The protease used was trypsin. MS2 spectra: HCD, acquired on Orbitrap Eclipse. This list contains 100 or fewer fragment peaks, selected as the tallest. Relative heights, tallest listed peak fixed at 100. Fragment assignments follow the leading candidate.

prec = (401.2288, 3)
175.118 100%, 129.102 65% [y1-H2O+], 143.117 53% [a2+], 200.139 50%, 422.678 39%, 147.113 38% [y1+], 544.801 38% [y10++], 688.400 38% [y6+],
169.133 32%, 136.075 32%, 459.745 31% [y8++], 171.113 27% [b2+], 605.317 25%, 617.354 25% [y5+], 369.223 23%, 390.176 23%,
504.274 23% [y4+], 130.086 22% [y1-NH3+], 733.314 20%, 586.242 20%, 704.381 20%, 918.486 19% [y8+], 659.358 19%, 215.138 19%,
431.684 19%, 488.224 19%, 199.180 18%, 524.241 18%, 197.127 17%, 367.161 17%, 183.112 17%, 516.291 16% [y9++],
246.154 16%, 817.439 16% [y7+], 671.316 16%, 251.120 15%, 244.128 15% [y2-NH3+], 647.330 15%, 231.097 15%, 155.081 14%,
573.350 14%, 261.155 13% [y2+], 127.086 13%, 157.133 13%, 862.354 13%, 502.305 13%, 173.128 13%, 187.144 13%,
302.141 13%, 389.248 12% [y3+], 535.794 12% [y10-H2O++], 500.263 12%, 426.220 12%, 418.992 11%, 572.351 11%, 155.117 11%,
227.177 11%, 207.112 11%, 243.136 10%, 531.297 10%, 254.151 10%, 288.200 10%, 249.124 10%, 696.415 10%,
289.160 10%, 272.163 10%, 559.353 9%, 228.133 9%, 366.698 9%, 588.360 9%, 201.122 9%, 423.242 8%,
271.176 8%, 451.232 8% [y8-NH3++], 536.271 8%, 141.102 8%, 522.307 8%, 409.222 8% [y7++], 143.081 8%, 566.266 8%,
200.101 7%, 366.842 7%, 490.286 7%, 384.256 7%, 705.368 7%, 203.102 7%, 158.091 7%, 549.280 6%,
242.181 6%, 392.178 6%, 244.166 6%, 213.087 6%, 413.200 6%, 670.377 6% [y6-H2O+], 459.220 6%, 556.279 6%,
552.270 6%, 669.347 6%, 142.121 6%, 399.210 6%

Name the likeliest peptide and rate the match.
LGLTEAIDKNK, very strong

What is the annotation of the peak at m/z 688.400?
The ion y6+ gives the peak at m/z 688.400; it corresponds to the last 6 residues (AIDKNK), charge 1+.

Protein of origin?
Serpin H1 (Serpinh1, Q9Z1W7), residues 323 to 333; the same sequence is also encoded elsewhere (other genes: 2).